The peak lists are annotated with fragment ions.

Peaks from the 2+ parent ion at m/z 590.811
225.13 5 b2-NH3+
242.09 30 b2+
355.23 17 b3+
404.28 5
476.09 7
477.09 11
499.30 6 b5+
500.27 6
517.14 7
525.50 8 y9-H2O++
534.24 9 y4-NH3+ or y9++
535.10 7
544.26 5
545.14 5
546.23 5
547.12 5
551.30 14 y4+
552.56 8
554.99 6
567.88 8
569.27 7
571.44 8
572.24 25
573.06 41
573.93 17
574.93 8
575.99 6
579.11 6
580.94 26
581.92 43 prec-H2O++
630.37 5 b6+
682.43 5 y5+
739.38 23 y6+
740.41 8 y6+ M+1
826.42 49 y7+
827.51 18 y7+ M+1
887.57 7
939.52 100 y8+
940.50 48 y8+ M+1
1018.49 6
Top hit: IQLSGMYNVR
Conf.: 99%
Chemical formula: C51H85N15O15S
Theoretical neutral mass: 1179.6070 Da
Bonds covered: 5 of 9
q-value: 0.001

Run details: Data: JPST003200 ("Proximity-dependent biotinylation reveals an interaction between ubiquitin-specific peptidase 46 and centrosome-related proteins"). Sample species: Mus musculus. Conditions of this sample: strain: Neuro2a; material: cells; treatment: biotin; extract: streptavidin pull-down, SDS-PAGE gel slice, in-gel trypsin digest; method: nanoLC C18, LTQ-Orbitrap Velos Pro, data-dependent CID. The proteins were cleaved with trypsin. Fragments were measured at unit resolution, so match them within 0.5 m/z.